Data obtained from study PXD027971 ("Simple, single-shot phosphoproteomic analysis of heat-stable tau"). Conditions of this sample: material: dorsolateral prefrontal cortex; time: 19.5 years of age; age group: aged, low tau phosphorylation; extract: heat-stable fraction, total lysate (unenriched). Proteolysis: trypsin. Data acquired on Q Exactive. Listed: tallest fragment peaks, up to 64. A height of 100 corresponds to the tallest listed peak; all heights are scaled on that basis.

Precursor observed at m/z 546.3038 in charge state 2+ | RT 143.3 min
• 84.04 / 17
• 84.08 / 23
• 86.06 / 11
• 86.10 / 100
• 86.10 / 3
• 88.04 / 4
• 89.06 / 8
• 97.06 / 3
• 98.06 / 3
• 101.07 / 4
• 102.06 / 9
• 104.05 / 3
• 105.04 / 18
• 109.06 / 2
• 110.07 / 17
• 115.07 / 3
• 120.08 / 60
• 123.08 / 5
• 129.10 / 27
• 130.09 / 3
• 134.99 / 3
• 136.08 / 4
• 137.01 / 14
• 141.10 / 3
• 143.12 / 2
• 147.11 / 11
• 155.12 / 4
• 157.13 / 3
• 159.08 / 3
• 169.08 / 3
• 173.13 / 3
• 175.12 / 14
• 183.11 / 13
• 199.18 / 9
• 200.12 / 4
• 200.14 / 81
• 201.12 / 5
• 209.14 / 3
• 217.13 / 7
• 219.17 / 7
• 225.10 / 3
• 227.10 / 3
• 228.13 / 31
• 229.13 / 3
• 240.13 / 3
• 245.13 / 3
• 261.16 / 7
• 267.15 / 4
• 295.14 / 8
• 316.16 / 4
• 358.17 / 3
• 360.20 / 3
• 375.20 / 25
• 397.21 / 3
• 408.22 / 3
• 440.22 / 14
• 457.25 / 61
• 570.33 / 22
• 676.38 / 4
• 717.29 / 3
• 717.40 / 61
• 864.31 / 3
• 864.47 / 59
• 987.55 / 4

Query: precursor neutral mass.
1090.593 Da, which is the difference m/z − 1.00728 multiplied by 2.

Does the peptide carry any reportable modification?
No.

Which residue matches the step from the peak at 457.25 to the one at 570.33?
Measured gap 113.08 versus residue mass 113.08: a match to leucine or isoleucine (L/I).

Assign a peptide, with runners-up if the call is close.
NLFFLPGGAR
Reliability: 0.99

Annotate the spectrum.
{"175.12": "y1", "360.20": "y4", "457.25": "y5", "229.13": "y5++", "570.33": "y6", "717.40": "y7", "864.47": "y8", "228.13": "b2", "375.20": "b3", "440.22": "y5-NH3", "358.17": "b3-NH3", "200.14": "a2", "261.16": "int LF", "267.15": "int FF-CO", "295.14": "int FF", "86.10": "immonium L/I", "120.08": "immonium F"}

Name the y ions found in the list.
y1, y4, y5, y6, y7 and y8.

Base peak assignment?
Assignment for m/z 86.10: immonium L/I, i.e. the immonium ion of leucine or isoleucine.

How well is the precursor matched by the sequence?
The theoretical value, m/z 546.3035, yields a relative error of +0.6 ppm.

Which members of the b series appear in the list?
b2 and b3.